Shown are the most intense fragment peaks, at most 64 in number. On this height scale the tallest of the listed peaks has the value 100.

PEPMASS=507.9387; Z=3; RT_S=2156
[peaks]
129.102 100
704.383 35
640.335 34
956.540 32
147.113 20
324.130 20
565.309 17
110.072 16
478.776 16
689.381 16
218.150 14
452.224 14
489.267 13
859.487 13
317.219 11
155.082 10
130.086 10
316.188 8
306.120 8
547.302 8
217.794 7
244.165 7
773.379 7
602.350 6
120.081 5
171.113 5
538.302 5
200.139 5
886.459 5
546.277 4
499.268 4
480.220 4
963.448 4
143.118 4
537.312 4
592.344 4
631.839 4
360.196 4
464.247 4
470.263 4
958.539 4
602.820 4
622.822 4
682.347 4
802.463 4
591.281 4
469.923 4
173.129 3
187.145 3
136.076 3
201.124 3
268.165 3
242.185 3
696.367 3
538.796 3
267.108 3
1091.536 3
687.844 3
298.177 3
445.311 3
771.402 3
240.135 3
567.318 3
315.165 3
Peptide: MEKEGLEIM(+15.99)IGKK
Confidence: 0.90
Could also be: none
Mass error: +0.0 ppm
Matched intensity: 24%
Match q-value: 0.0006
Protein: Ubiquitin carboxyl-terminal hydrolase CYLD (Cyld, Q80TQ2)
Protein's organism: Mus musculus
Neutral mass: 1520.794 Da
Fragment ions: {"129.102": "y1-H2O", "130.086": "y1-NH3", "147.113": "y1", "445.311": "y4", "567.318": "y10(2+)", "592.344": "y5"}

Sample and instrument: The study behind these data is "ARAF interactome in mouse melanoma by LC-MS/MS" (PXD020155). organism=Mus musculus. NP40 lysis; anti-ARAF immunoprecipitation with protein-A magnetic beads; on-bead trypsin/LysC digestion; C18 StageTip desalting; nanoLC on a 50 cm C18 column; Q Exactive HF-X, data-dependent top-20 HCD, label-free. Conditions of this sample: strain: NRAS-mutated mouse melanoma cells; material: cultured melanoma cells; medium: HAM F-12 with 10% fetal bovine serum; extract: anti-ARAF immunoprecipitation, on-bead tryptic digest. The digestion used trypsin. Spectra were acquired by HCD fragmentation; the instrument was Q Exactive HF-X.